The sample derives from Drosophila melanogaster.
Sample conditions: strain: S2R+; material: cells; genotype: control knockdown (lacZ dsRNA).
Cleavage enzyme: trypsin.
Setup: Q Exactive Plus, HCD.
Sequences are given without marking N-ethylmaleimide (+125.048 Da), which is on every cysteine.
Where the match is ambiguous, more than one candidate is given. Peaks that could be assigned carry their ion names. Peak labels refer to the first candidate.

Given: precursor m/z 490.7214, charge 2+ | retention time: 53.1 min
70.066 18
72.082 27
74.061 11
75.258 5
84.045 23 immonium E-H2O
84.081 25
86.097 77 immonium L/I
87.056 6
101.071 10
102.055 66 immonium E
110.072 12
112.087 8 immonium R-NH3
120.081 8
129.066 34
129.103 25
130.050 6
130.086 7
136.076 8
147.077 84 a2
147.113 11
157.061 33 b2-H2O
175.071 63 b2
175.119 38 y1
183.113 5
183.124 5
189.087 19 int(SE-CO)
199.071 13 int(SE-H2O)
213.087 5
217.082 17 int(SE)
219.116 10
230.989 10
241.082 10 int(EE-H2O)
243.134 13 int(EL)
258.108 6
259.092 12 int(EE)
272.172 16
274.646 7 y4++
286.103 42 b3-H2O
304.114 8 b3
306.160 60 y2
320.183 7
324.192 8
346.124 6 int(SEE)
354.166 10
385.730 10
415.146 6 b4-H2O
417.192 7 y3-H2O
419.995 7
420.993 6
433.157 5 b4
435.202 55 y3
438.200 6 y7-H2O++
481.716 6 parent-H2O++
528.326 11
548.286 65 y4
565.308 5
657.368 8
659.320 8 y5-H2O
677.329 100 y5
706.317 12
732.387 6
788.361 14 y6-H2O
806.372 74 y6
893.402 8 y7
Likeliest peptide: SSEELEMR
ID confidence: 99%
Modifications: none; Explained intensity: 72%; Bonds covered: 7 of 7; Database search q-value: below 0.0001; Precursor neutral mass: 979.428 Da; Order not shown by the fragments: none